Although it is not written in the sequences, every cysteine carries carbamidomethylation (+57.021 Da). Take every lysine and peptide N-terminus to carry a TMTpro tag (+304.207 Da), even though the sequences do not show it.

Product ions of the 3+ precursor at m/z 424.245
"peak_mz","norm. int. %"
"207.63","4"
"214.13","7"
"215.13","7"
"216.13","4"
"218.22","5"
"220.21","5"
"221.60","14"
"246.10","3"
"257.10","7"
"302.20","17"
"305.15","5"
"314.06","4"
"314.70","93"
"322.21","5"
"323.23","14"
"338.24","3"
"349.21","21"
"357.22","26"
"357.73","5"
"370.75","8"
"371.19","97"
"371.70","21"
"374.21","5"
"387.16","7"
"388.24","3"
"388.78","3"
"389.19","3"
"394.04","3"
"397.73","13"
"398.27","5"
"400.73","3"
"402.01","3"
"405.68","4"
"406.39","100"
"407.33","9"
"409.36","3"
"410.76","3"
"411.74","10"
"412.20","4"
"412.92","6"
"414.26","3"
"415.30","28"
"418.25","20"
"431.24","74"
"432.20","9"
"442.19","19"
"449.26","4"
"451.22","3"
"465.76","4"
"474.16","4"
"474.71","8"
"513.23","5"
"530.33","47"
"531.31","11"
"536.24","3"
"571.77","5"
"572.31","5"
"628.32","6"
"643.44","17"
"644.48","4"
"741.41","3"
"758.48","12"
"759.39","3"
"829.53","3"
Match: HADLVGQAR (0.99)
Modified residues: only the fixed ones
Calculated monoisotopic mass: 1269.7114 Da
Matched intensity: 71%
Bonds covered: 7 of 8
Source protein: Putative export associated protein (KY5_1895c, A0A291Q601)
Position in protein: 437-445
Taxon: Streptomyces formicae
Residues the ladder does not order: A8-R9
Fragment annotation:
406.39  y8-H2O++
371.19  b4++
314.70  b3++
431.24  y4
530.33  y5
415.30  y8++
357.22  y3-NH3
418.25  precursor-H2O+++
442.19  b1
643.44  y6
221.60  b1++
758.48  y7
531.31  y5 isotope
411.74  b5-H2O++
432.20  y4 isotope
628.32  b3
374.21  y3
322.21  y6++
449.26  b6++
644.48  y6 isotope
741.41  b4
246.10  y2
829.53  y8
759.39  y7 isotope

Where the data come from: Organism(s): Streptomyces formicae. Enzyme: trypsin. Data were collected with CID fragmentation on Orbitrap Eclipse. MS2 resolution: low (0.5 m/z tolerance).